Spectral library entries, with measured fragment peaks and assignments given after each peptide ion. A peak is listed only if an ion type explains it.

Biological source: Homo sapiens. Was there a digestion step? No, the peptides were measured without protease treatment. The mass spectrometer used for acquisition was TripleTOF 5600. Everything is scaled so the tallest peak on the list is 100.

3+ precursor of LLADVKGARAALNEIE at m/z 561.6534
130.049 29 y1-H2O
148.060 70 y1
199.178 51 a2
227.175 48 b2
261.141 19 y2
300.152 12 internal LAD
413.233 21 b4
697.414 8 b7
1066.622 12 b11
1067.617 14 b11 13C
1179.698 10 b12
1293.755 35 b13
1394.802 34 a14
1404.822 9 b14-H2O
1405.774 9 b14-NH3
1422.817 23 b14
1456.785 13 y14
1535.914 100 b15
Conf.: 0.99

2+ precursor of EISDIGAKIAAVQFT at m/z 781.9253
120.082 100 imm(F)
215.136 71 a2
225.124 21 b2-H2O
228.135 35 internal VQ
243.132 36 b2
249.126 19 y2-H2O
267.134 85 y2
312.156 19 b3-H2O
370.244 18 internal IGAK
377.181 32 y3-H2O
395.193 18 y3
427.188 38 b4-H2O
445.195 44 b4
558.281 19 b5
597.285 27 b6-H2O
668.319 22 b7-H2O
686.339 21 b7
909.499 19 b9-H2O
927.520 26 b9
998.534 33 b10
1005.582 43 y10
1051.575 24 b11-H2O
1069.585 35 b11
1168.668 51 b12
1296.713 30 b13
1320.711 19 y13
Conf.: 0.99

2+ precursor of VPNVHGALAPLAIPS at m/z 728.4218
110.070 6 imm(H)
203.101 100 y2
675.349 6 b7
760.449 7 a8
788.446 8 b8
859.478 20 b9
956.528 14 b10
1041.613 5 a11
1069.602 12 b11
1140.654 23 b12
1253.740 18 b13
Conf.: 0.99

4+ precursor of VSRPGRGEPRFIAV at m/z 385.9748
118.088 8 y1
120.083 2 imm(F)
189.124 2 y2
244.141 2 internal SR
254.162 1 internal RP
343.207 1 b3
497.249 2 internal PGRGE
514.319 1 internal PRFI
585.354 2 internal PRFIA
599.849 2 y11++
653.386 1 b6
702.432 3 y6
712.392 2 b13++
811.456 2 a8
839.452 7 b8
1075.582 4 b10-NH3
1092.603 14 b10
1198.661 4 y11
1211.681 6 a11
1222.661 2 b11-NH3
1239.680 10 b11
1335.734 1 b12-NH3
1352.771 42 b12
1395.804 32 a13
1423.796 100 b13
1441.807 59 y13
Conf.: 0.99

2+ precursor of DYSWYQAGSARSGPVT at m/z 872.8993
136.076 21 imm(Y)
159.094 56 imm(W)
251.101 65 a2
279.097 44 b2
348.114 22 b3-H2O
366.128 31 b3
534.196 22 b4-H2O
616.345 20 y6
687.377 15 y7
774.398 16 y8
813.425 12 y9-H2O
831.427 68 y9
902.468 100 y10
1013.510 21 y11-NH3
1030.527 96 y11
1193.583 52 y12
1285.560 12 b11
1379.665 12 y13
Conf.: 0.99